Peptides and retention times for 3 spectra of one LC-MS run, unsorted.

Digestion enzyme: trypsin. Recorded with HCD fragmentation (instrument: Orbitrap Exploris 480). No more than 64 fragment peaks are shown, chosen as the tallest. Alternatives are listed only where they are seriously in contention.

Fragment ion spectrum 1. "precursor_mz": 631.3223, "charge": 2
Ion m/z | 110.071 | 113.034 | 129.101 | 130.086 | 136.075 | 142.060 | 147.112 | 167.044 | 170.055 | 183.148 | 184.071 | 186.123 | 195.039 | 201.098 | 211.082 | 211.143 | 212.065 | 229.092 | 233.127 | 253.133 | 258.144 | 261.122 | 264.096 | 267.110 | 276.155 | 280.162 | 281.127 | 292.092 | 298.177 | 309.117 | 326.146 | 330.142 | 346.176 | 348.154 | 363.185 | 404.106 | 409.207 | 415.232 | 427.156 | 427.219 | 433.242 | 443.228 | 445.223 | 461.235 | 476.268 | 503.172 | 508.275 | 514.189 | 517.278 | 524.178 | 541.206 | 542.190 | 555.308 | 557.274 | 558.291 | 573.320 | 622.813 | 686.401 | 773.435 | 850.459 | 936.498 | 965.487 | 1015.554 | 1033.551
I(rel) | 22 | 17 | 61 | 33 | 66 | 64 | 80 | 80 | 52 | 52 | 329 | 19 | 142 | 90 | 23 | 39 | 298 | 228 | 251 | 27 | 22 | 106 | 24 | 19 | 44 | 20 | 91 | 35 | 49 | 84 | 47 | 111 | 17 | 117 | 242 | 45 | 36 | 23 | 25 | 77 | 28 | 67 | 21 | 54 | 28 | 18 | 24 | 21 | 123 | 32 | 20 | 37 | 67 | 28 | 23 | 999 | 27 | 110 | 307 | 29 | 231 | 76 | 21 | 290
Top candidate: NNPYSIPISEK
Estimated confidence: near certain
Other candidates: none
Fragment matches:
129.101  y(1)-18
130.086  y(1)-17
136.075  imm. Y
147.112  y(1)
183.148  int. IP-28
201.098  a(2)
211.082  b(2)-18
211.143  int. IP
212.065  b(2)-17
229.092  b(2)
233.127  int. PY-28
258.144  y(2)-18
261.122  int. PY
276.155  y(2)
309.117  b(3)-17
326.146  b(3)
330.142  int. PYS-18
348.154  int. PYS
363.185  y(3)
427.219  int. PISE
461.235  int. PYSI
476.268  y(4)
508.275  y(9)-18^2+
517.278  y(9)^2+
555.308  y(5)-18
558.291  int. PYSIP
573.320  y(5)
622.813  prec-17^2+
686.401  y(6)
773.435  y(7)
936.498  y(8)
1033.551  y(9)
RT: 33.8 min

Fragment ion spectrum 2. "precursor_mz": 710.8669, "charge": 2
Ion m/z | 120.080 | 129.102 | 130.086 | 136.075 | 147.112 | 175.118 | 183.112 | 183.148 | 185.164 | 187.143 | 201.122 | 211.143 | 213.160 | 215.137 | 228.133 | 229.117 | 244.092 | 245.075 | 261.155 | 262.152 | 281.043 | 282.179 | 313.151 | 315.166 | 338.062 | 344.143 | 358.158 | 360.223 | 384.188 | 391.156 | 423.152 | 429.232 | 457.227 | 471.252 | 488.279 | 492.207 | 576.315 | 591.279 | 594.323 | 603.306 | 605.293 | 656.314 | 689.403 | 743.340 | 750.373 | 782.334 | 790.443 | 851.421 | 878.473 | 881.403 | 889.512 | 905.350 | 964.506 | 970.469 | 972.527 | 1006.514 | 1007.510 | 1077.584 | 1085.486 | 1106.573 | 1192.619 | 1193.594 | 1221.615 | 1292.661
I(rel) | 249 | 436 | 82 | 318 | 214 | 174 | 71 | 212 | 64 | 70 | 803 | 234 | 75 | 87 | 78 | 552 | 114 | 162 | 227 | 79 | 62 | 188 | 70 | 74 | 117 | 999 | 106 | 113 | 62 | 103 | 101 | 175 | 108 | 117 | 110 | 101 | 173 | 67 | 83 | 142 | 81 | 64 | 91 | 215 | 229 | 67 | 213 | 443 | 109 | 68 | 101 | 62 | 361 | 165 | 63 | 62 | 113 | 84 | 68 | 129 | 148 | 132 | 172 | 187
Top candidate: VEDILTFDQVNK
Estimated confidence: near certain
Other candidates: none
Fragment matches:
120.080  imm. F
129.102  y(1)-18
130.086  y(1)-17
147.112  y(1)
187.143  int. LT-28
201.122  a(2)
215.137  int. LT
228.133  int. QV
229.117  b(2)
244.092  int. DQ
245.075  int. ED
261.155  y(2)
344.143  b(3)
358.158  int. EDI
360.223  y(3)
391.156  int. FDQ
429.232  a(4)
457.227  b(4)
471.252  y(4)-17
488.279  y(4)
492.207  int. TFDQ
603.306  y(5)
750.373  y(6)
851.421  y(7)
964.506  y(8)
1077.584  y(9)
1192.619  y(10)
RT: 42.9 min

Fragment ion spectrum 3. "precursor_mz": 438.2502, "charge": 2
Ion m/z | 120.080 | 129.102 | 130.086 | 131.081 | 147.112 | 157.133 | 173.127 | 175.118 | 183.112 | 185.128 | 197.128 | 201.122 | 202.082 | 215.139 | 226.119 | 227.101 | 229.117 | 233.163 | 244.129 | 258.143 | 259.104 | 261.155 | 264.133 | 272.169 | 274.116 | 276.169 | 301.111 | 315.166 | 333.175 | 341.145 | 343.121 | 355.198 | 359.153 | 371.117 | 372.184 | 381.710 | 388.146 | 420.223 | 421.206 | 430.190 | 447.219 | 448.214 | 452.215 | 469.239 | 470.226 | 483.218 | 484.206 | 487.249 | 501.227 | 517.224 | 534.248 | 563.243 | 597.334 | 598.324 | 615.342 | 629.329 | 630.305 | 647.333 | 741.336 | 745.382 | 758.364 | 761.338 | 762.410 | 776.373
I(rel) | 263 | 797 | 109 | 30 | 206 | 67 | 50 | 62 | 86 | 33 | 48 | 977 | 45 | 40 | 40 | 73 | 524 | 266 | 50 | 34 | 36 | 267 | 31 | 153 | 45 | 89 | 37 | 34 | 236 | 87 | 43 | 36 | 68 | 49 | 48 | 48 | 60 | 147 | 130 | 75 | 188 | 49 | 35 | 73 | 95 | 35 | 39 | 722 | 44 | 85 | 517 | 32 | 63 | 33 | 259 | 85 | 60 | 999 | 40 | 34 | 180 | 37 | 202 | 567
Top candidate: IFKPENK
Estimated confidence: very likely
Other candidates: none
Fragment matches:
120.080  imm. F
129.102  y(1)-18
130.086  y(1)-17
147.112  y(1)
233.163  a(2)
244.129  y(4)^2+
261.155  b(2)
341.145  int. PEN
355.198  int. KPE
372.184  y(3)-18
381.710  y(6)^2+
469.239  y(4)-18
470.226  y(4)-17
487.249  y(4)
597.334  b(5)-18
598.324  b(5)-17
615.342  b(5)
745.382  y(6)-17
762.410  y(6)
RT: 15.1 min